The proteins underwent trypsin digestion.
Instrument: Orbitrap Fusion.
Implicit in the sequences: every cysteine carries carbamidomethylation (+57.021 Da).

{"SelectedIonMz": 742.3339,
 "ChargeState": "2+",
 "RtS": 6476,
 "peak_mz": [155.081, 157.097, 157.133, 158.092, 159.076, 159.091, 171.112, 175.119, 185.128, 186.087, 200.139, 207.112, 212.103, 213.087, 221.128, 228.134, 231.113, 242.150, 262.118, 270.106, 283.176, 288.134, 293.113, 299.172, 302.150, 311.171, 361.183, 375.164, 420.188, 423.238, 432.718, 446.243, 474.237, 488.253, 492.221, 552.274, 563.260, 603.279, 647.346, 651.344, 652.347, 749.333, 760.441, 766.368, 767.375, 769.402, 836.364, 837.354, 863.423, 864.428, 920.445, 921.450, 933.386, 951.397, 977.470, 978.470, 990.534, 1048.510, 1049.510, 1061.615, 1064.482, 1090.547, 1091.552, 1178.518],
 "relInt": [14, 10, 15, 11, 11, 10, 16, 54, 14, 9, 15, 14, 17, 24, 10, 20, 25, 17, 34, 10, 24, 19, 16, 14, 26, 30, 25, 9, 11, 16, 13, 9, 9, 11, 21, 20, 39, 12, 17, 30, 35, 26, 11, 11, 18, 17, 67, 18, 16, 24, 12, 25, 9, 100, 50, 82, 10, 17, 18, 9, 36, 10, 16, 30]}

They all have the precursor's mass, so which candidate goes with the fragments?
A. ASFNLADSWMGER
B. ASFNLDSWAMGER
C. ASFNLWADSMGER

Answer: B
The number of matched b and y ions is 8 for A, 11 for B and 8 for C.

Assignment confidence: very high
Interpreted peaks: [(951.397, "y8"), (836.364, "y7"), (175.119, "y1"), (563.260, "y5"), (1064.482, "y9"), (1178.518, "y10"), (749.333, "y6"), (361.183, "y3"), (492.221, "y4"), (288.134, "b3-H2O"), (159.076, "b2"), (158.092, "y1-NH3"), (420.188, "b4"), (159.091, "Imm-W"), (933.386, "y8-H2O")]